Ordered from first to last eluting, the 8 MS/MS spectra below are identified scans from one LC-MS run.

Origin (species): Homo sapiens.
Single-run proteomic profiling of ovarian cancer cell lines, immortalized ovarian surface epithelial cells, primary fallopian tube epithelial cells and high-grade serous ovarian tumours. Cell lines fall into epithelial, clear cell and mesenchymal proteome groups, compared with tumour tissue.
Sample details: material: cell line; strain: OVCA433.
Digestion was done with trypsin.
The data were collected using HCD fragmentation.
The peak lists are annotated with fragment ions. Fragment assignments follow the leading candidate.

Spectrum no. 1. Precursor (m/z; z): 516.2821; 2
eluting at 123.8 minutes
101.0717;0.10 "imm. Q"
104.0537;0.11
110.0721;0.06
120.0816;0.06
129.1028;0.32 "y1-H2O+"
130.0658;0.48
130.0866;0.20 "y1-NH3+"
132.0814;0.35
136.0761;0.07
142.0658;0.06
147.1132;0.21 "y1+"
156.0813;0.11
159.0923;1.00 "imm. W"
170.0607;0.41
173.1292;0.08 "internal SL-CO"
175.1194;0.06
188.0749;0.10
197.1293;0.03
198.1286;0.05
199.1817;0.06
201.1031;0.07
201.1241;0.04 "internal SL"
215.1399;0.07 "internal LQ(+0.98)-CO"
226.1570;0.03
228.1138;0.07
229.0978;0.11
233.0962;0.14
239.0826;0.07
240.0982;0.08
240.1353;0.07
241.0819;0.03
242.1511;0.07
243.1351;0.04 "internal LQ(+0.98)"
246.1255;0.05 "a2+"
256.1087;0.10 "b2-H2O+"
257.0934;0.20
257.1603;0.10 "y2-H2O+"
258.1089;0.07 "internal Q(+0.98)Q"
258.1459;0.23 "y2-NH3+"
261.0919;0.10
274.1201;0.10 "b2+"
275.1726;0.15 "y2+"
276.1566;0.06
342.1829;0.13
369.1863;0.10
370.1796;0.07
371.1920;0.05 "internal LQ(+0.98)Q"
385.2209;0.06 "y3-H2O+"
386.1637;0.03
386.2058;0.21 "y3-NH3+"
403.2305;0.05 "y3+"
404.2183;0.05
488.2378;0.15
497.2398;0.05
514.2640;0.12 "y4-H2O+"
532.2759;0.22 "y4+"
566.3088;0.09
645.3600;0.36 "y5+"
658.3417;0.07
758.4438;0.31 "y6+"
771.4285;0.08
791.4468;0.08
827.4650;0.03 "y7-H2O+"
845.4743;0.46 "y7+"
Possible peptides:
* WSLLQ(+0.98)QQK: fairly confident, 95%
Explained intensity: 54%
Bonds covered: 7 of 7

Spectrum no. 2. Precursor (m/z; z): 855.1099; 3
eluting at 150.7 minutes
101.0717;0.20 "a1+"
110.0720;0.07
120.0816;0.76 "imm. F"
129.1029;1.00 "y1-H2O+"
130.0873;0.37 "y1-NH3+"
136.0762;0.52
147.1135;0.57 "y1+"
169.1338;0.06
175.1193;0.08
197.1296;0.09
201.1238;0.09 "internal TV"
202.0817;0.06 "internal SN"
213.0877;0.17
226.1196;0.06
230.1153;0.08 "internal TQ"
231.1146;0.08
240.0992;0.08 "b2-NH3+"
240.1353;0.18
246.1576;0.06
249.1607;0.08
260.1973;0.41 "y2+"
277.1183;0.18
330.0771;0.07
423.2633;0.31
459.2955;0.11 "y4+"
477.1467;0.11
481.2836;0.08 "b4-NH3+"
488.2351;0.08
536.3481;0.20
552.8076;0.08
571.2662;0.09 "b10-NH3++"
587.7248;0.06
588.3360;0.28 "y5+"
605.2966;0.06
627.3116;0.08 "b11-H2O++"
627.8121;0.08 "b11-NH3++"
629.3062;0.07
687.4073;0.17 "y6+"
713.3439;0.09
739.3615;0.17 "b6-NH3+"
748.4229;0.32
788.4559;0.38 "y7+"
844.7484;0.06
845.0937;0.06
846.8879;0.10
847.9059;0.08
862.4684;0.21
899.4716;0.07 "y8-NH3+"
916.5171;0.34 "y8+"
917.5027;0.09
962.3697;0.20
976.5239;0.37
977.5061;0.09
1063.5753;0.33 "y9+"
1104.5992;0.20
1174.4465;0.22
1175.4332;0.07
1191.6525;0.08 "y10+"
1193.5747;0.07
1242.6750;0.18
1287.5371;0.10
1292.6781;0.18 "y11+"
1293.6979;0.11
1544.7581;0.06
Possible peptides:
* QQKLEESSNNLTQFQTVEAQLK: fairly confident, 90%
Explained intensity: 53%
Bonds covered: 10 of 21

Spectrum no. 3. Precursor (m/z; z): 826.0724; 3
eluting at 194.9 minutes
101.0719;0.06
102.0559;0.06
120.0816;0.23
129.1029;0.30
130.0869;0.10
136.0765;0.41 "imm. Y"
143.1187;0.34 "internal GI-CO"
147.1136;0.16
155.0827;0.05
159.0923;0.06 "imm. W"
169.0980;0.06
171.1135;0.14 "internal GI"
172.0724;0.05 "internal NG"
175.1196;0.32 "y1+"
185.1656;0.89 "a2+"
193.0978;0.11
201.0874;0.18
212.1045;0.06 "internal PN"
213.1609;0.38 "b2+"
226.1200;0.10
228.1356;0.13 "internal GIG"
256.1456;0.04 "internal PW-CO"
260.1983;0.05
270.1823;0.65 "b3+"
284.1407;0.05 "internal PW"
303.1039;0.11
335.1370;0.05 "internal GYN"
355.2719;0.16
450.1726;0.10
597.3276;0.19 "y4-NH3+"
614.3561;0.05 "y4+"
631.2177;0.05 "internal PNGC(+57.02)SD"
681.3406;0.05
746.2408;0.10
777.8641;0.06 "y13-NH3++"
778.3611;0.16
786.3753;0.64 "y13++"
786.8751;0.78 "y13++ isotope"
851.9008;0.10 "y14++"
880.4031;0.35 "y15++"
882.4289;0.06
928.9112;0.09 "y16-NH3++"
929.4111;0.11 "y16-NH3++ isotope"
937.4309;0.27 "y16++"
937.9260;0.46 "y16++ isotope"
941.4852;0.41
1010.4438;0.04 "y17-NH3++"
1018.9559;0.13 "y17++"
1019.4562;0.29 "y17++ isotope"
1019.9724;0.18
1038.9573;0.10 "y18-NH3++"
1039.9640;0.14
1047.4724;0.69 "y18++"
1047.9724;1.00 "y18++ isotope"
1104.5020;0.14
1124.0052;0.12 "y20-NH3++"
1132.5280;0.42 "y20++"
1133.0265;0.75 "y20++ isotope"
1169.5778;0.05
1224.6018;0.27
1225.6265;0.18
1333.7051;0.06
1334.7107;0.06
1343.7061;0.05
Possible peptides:
* IVGIGYNGMPNGC(+57.02)SDDVLPWRR: fairly confident, 90%
Explained intensity: 73%
Bonds covered: 10 of 21

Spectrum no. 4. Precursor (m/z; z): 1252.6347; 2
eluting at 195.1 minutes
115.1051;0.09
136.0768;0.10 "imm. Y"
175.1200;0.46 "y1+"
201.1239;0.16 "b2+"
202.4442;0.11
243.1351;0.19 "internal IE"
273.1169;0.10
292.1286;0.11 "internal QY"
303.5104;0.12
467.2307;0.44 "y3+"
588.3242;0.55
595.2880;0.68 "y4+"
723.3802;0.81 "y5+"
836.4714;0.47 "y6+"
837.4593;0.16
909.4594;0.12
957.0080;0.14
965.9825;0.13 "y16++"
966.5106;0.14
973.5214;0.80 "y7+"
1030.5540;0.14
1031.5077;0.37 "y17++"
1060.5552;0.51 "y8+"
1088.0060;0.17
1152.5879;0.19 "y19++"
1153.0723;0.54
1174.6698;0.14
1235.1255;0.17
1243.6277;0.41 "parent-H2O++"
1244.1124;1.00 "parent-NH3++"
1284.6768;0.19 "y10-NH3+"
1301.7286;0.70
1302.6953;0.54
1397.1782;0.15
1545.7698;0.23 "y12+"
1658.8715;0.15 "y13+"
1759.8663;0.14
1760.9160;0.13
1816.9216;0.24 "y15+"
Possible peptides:
* ISIEMNGTLEDQLSHLKQYER: confident, 99%
Explained intensity: 64%
Bonds covered: 13 of 20

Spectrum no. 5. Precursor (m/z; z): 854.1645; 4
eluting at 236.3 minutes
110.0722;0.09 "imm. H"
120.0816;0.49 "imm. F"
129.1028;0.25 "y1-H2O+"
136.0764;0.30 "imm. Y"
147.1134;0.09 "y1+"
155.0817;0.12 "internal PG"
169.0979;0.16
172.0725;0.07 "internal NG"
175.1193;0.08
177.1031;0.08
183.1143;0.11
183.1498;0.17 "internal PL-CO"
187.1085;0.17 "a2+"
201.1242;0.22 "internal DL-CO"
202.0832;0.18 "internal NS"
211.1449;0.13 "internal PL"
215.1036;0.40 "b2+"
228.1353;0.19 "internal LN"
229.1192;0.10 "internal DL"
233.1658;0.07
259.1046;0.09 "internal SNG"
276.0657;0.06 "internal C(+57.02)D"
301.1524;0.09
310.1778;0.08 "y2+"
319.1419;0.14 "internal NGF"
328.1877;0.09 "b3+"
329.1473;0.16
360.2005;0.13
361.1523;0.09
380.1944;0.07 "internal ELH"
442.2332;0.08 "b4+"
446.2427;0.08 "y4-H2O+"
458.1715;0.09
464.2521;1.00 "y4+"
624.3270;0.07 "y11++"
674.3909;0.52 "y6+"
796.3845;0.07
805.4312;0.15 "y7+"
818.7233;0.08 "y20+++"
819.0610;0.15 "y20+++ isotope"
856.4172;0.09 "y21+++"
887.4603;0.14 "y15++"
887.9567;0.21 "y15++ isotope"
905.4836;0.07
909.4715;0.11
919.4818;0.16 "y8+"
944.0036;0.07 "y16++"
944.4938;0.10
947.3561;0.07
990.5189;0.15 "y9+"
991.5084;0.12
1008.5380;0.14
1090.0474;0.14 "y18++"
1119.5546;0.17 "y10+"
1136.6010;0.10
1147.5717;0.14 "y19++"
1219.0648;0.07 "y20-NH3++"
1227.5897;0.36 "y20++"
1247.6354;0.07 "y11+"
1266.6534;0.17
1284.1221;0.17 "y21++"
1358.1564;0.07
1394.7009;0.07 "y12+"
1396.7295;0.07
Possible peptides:
* VDLNSNGFIC(+57.02)DYELHELFKEANMPLPGYK: confident, 99%
Explained intensity: 78%
Bonds covered: 19 of 28

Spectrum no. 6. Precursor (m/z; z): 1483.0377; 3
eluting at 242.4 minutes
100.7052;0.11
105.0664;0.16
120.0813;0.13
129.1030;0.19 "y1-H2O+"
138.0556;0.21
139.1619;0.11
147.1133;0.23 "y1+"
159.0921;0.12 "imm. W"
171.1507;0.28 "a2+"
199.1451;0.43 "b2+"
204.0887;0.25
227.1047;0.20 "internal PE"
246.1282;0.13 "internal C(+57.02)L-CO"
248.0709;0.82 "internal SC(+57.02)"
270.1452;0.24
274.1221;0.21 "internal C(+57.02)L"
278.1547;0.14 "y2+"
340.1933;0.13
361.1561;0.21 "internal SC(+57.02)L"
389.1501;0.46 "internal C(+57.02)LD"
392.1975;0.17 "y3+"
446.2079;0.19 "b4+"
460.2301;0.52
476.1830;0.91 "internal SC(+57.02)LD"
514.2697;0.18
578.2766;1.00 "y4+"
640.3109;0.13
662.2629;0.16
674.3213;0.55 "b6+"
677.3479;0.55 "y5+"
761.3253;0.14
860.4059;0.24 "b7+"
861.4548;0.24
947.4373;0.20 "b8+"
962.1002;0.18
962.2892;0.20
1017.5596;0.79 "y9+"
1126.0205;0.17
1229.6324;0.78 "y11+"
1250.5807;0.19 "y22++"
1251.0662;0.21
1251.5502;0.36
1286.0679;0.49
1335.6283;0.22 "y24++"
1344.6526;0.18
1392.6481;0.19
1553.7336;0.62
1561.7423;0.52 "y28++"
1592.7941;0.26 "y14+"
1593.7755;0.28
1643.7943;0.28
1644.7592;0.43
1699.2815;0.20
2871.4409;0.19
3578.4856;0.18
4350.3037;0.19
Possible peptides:
* VVSC(+57.02)LDWSSQYPELLVASYNNNEDAPHEPDGVALVWNMK: fairly confident, 90%
Explained intensity: 59%
Bonds covered: 16 of 38

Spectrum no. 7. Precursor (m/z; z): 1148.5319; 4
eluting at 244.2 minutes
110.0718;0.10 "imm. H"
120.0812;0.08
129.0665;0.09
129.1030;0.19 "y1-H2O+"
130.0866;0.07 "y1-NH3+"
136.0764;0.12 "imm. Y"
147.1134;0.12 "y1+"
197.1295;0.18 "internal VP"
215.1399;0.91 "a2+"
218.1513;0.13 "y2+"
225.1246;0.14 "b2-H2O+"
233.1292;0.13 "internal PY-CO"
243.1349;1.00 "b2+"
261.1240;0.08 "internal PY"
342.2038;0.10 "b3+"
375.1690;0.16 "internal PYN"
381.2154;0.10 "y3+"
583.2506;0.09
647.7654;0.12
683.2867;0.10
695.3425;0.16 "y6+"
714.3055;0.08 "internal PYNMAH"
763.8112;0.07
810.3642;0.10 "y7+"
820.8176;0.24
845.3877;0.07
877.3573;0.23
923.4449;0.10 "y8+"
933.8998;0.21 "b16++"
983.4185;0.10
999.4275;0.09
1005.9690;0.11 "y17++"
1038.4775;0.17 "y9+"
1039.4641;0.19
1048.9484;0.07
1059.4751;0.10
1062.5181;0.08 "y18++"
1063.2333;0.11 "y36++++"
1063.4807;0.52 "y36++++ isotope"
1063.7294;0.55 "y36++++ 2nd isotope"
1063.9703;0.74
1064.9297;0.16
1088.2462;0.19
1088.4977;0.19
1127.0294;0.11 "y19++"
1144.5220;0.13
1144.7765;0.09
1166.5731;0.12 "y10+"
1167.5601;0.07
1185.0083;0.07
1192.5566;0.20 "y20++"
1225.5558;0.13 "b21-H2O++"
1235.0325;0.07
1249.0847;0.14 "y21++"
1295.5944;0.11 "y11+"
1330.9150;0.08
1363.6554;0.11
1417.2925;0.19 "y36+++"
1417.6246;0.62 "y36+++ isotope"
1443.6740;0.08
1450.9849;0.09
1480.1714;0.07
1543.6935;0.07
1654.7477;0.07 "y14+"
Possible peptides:
* EIVPYNMAHNAEHEAC(+57.02)DLLMEIEQVDMLEKDIDENAYAK: fairly confident, 90%
Explained intensity: 66%
Bonds covered: 18 of 38

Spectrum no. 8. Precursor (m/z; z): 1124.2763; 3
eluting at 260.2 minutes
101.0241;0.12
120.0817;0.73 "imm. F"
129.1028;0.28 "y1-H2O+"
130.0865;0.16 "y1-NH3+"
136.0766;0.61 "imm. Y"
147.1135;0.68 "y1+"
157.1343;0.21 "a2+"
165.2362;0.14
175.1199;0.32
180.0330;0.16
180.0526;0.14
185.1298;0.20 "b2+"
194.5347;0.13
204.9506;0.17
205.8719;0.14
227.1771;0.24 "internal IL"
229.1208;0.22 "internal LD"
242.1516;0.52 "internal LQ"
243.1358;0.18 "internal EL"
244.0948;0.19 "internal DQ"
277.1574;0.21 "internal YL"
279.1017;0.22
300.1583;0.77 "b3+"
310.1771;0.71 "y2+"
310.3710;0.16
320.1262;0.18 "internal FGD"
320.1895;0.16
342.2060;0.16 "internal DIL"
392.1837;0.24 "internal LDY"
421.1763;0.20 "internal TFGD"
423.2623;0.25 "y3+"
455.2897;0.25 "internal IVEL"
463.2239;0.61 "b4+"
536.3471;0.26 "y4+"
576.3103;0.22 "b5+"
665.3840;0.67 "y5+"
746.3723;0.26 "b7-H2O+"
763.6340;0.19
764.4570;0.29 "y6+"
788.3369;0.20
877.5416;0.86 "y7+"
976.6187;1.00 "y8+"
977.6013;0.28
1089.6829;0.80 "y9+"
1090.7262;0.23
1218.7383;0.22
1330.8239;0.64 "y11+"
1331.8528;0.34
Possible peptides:
* ALDYLSTC(+57.02)IDQVQTFGDILQLVIVELIYK: confident, 99%
Explained intensity: 79%
Bonds covered: 14 of 28